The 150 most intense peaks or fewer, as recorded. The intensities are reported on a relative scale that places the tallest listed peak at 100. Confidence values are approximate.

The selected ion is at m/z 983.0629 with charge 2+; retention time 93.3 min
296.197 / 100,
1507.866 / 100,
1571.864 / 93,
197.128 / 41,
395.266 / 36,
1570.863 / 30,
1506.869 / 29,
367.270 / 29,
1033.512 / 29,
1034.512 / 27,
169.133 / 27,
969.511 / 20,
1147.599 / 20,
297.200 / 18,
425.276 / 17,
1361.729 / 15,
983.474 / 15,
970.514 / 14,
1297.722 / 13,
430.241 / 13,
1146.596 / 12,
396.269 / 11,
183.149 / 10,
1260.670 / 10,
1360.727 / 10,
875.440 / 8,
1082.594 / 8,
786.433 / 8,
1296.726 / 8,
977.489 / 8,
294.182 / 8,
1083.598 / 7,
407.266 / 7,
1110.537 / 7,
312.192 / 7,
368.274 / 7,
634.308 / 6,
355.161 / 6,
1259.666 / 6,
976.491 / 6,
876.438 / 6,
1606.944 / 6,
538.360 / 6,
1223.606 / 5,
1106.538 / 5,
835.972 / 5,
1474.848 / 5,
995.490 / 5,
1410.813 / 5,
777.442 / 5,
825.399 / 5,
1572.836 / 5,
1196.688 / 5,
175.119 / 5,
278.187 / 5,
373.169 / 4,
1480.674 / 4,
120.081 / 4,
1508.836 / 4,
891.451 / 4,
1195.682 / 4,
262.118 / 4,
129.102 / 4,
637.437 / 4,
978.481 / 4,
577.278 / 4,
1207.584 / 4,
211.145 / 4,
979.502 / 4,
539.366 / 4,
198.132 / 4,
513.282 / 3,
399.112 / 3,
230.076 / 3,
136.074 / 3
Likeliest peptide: VPVVPITLIGTGQIM[+15.9949]PTGR
Probability: 99%
Modified residues: oxidation on M15; Molecular formula: C88H153N23O25S; Intensity explained: 58%; Backbone bonds with an ion: 11 of 18; Taxon: Pisum sativum; Observed mass: 1964.111 Da; Order taken from the database: V1-P2, P5-I6, T7-L8, G12-I14, P16-G18
Peaks accounted for: 169.133 [a2]; 175.119 [y1]; 197.128 [b2]; 198.132 [b2 13C]; 278.187 [b3-H2O]; 294.182 [internal PIT-H2O]; 296.197 [b3]; 297.200 [b3 13C]; 312.192 [internal PIT]; 367.270 [a4]; 368.274 [a4 13C]; 395.266 [b4]; 396.269 [b4 13C]; 425.276 [internal PITL]; 430.241 [y4]; 513.282 [y5-CH4SO]; 538.360 [internal PITLI]; 539.366 [internal PITLI 13C]; 577.278 [y5]; 875.440 [y8]; 876.438 [y8 13C]; 969.511 [y10-CH4SO]; 970.514 [y10-CH4SO 13C]; 976.491 [y9]; 1033.512 [y10]; 1034.512 [y10 13C]; 1082.594 [y11-CH4SO]; 1083.598 [y11-CH4SO 13C]; 1146.596 [y11]; 1195.682 [y12-CH4SO]; 1196.688 [y12-CH4SO 13C]; 1296.726 [y13-CH4SO]; 1360.727 [y13]; 1361.729 [y13 13C]; 1506.869 [y15-CH4SO]; 1570.863 [y15]

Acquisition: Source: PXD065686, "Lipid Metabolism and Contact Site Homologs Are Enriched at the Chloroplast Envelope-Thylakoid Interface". Material from Lathyrus oleraceus was analysed. Recorded for this sample: material: chloroplast membrane fraction; extract: sucrose gradient membrane fraction, in-gel tryptic digest. Digestion was done with trypsin. Measurements were performed with Orbitrap Eclipse as the instrument.